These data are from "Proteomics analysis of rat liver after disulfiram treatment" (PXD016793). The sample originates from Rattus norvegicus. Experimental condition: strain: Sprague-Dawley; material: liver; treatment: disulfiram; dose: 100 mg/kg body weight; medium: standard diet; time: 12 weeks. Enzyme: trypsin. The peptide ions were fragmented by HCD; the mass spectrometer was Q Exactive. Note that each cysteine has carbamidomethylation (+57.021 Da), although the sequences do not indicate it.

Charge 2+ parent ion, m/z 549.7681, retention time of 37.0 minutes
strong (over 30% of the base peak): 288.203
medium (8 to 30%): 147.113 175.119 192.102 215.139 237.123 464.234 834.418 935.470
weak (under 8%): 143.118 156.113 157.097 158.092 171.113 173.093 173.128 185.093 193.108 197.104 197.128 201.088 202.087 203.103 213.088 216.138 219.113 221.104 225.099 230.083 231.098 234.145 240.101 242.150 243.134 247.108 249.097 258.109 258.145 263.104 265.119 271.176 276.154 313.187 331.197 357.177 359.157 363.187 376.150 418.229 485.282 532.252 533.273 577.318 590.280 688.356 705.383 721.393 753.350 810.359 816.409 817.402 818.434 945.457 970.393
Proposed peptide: YTEQITSEK - 99%
Modifications: none
Theoretical neutral mass: 1097.5241 Da
Matched intensity: 27%
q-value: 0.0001
From protein: NADH dehydrogenase [ubiquinone] 1 alpha subcomplex subunit 5 (Ndufa5, Q63362)
Species: Rattus norvegicus
Order taken from the database: none
Peak labels: 147.113 (y1) | 276.154 (y2) | 363.187 (y3) | 464.234 (y4) | 577.318 (y5) | 705.383 (y6) | 834.418 (y7) | 935.470 (y8) | 265.119 (b2) | 258.145 (y2-H2O) | 688.356 (y6-NH3) | 816.409 (y7-H2O) | 247.108 (b2-H2O) | 376.150 (b3-H2O) | 237.123 (a2) | 359.157 (internal TEQ)